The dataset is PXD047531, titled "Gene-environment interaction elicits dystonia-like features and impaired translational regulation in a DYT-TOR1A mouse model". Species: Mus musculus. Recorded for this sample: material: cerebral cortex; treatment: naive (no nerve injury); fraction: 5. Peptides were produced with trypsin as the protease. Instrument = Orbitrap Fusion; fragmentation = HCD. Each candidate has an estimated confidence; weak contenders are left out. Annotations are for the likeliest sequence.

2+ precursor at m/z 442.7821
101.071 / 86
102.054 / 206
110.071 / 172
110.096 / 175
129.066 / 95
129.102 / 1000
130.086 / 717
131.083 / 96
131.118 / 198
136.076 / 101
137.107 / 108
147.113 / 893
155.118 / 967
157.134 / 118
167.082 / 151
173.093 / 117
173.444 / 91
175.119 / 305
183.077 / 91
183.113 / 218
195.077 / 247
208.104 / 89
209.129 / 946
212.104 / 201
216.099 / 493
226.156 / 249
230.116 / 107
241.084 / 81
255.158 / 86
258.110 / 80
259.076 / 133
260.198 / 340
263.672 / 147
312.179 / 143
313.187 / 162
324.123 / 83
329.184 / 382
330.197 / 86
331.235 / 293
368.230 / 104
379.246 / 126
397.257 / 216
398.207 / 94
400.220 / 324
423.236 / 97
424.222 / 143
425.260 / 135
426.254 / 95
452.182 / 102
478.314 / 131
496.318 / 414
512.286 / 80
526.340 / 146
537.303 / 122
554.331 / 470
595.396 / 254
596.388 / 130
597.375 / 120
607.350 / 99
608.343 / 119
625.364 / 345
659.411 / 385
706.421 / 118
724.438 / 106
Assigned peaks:
- y1 +K, 147.113
- y2 +L, 260.198
- y3 +A, 331.235
- y6 +SQI, 659.411
- b2 +[Delta:H(2)C(2)]-AK, 226.156
- b3 +S, 313.187
- b5 +QI, 554.331
- b6 +A, 625.364
- y1-18, 129.102
- y1-17, 130.086
- b2-17, 209.129
- b4-18, 423.236
- b4-17, 424.222
- b5-17, 537.303
- b6-18, 607.350
- b6-17, 608.343
- a5, 526.340
- a6, 597.375
- internal-SQI, 329.184
- internal-SQIA, 400.220
- imm(Q), 101.071
Candidate: [Delta:H(2)C(2)]-AKSQIALK
Est. probability: 0.90
Calculated monoisotopic mass: 883.5491 Da
Precursor error: +0.6 ppm
Matched intensity: 50%
Bond coverage: 5 of 7
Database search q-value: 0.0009
Protein match: Malate dehydrogenase, cytoplasmic (Mdh1, P14152)
Location: 163-170
Measured neutral mass: 883.550 Da